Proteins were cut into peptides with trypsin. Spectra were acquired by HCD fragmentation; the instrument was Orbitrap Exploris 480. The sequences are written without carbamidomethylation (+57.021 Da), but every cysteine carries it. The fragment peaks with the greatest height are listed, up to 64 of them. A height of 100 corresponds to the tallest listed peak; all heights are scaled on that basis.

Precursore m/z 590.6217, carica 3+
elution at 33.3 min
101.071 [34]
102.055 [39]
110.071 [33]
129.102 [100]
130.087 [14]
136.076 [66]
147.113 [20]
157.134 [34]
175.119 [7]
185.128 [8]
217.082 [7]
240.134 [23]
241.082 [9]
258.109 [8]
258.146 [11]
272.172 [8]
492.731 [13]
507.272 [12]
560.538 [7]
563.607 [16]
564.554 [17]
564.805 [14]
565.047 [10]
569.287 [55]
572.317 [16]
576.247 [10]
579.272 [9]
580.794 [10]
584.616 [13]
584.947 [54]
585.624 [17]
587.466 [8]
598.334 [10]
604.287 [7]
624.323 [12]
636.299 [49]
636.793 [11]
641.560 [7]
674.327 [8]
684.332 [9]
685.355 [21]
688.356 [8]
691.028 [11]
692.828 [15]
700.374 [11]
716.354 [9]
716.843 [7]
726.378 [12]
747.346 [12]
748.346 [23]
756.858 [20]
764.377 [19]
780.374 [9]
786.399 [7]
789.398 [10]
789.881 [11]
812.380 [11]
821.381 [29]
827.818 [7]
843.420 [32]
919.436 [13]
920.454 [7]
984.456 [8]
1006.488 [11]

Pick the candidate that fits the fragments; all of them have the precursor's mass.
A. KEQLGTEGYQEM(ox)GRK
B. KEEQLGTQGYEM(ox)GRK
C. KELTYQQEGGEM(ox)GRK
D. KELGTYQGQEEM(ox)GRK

A, sequence KEQLGTEGYQEM(ox)GRK. Compare the matched b and y ions: 13 for A, 10 for B, 6 for C and 6 for D.

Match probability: 99%
Peaks accounted for: y1 = 147.113, y4 = 507.272, y6 = 764.377, y8 = 984.456, y8²⁺ = 492.731, y12²⁺ = 692.828, y13²⁺ = 756.858, y14²⁺ = 821.381, b2 = 258.146, b7 = 786.399, b8 = 843.420, b9 = 1006.488, b14²⁺ = 812.380, y1-H2O = 129.102, y1-NH3 = 130.087, y5-CH4SO = 572.317, y6-CH4SO = 700.374, y6-NH3 = 747.346, y8-CH4SO = 920.454, y13-NH3²⁺ = 748.346, b2-H2O = 240.134, precursor-CH4SO³⁺ = 569.287, precursor-H2O³⁺ = 584.616, precursor-NH3³⁺ = 584.947, int(EQ) = 258.109, immonium Q = 101.071, immonium E = 102.055, immonium Y = 136.076